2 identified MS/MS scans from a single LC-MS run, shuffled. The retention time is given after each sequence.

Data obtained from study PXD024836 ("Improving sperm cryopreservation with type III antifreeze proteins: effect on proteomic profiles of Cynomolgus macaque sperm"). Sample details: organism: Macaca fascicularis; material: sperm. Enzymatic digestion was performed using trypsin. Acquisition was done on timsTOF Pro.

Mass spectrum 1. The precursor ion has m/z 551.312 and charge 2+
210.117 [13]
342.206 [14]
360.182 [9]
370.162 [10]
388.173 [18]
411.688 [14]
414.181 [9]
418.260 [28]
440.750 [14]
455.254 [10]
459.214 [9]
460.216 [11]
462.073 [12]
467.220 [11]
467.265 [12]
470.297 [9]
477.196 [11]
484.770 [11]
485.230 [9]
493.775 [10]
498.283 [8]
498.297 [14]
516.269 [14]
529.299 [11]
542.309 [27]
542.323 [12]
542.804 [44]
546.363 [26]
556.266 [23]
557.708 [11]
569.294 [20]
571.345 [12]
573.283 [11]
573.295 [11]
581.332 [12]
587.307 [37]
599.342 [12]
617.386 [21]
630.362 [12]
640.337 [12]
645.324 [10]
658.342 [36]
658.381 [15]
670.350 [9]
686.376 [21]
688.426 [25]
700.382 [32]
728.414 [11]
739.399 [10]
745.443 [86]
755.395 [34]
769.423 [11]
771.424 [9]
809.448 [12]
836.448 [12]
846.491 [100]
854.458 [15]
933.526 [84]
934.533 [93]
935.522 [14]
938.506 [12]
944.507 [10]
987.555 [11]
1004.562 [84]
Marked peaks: 418.260 = y4, 617.386 = y6, 688.426 = y7, 745.443 = y8, 846.491 = y9, 933.526 = y10, 467.265 = y10++, 1004.562 = y11, 485.230 = b6, 556.266 = b7, 755.395 = b9, 854.458 = b10, 728.414 = y8-NH3, 493.775 = y11-H2O++, 467.220 = b6-H2O, 836.448 = b10-H2O, 542.309 = p-H2O++, 542.804 = p-NH3++, 934.533 = y10 isotope
Possible sequences:
1. PASTGAAKAVTK (firm, 99%)
Retention time: 19.5 min

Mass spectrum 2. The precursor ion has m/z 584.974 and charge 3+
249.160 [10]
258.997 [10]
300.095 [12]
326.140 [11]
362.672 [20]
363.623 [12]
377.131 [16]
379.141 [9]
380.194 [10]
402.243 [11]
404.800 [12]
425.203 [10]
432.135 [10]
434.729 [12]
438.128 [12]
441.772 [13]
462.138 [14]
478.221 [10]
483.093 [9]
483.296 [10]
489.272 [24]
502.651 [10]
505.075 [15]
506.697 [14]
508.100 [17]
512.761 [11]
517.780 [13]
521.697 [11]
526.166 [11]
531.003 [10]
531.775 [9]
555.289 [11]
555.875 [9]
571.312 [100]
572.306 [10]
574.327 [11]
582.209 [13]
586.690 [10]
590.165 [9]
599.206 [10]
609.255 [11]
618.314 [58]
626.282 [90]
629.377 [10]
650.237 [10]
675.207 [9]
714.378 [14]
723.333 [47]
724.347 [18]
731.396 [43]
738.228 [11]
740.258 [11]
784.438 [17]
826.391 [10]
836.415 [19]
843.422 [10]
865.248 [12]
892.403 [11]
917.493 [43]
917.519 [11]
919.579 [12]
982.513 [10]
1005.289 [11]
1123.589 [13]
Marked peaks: 402.243 = y3, 489.272 = y4, 618.314 = y5, 731.396 = y6, 917.493 = y8, 626.282 = b5, 723.333 = b6, 836.415 = b7, 609.255 = b5-NH3
Possible sequences:
1. QRPEDPLSVLESLNR (firm, 99%)
Retention time: 58.2 min